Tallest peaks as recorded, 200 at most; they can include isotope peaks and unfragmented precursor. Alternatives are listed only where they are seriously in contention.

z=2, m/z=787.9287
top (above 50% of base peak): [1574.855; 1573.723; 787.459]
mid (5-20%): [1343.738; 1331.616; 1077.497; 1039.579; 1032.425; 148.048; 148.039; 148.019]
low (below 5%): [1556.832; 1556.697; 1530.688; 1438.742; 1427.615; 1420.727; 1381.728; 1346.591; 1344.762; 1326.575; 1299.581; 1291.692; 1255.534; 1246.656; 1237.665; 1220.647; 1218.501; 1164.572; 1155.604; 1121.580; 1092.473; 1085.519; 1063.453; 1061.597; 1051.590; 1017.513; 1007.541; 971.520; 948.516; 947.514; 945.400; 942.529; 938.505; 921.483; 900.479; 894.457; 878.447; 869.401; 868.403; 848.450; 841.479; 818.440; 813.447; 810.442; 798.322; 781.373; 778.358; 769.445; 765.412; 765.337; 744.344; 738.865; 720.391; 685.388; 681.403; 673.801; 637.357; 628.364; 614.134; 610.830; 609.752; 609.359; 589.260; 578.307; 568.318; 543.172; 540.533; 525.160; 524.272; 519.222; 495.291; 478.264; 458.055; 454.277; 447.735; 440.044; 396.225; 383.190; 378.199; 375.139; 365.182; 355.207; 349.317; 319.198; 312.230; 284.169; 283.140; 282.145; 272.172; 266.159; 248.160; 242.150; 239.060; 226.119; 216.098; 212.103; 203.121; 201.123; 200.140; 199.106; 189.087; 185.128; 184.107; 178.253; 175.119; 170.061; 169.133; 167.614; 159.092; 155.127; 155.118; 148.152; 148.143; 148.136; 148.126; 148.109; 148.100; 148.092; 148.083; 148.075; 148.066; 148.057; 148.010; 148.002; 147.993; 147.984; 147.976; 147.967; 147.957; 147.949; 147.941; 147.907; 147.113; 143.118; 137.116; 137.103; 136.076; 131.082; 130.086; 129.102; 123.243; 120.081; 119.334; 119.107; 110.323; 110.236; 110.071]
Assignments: 1574.855 (precursor); 355.207 (y3); 1438.742 (y13); 938.505 (y8); 1420.727 (b13); 1121.580 (b10); 159.092 (imm. W); 1220.647 (b11); 137.116 (y1-H2O); 637.357 (b6); 568.318 (y5); 1007.541 (b9); 894.457 (b8); 1051.590 (y9); 266.159 (y2-H2O); 155.127 (y1); 524.272 (b5); 1291.692 (b12); 681.403 (y6); 765.412 (b7); 284.169 (y2); 610.830 (b11++); 810.442 (y7); 921.483 (y8-NH3); 447.735 (b8++); 1237.665 (y10); 1381.728 (y12); 454.277 (y4); 609.359 (a6)
Call: K[Label:13C(6)15N(2)]GGSWIQEINVAEK[Label:13C(6)15N(2)]
Confidence: fairly high
Modified residues: a heavy SILAC label on K1 and a heavy SILAC label on K14 | Molecular formula: C57[13C]12H111N15[15N]4O22 | Matched intensity: 32% | Protein's organism: Homo sapiens | Observed mass: 1573.843 Da | Residues whose order the peaks leave open: G3-S4

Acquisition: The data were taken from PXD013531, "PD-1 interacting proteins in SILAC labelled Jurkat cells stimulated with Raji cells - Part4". The specimen is from Homo sapiens. Conditions of this sample: strain: Jurkat T cells with heavy-labelled Raji B cells; material: PD-1-OST affinity-purified complexes from cell lysate; extract: Strep-Tactin affinity purification. Protein cleavage by trypsin. Analysis was carried out on Orbitrap Fusion Lumos. Processing: isotope clusters collapsed and converted to charge 1; other peaks left as measured.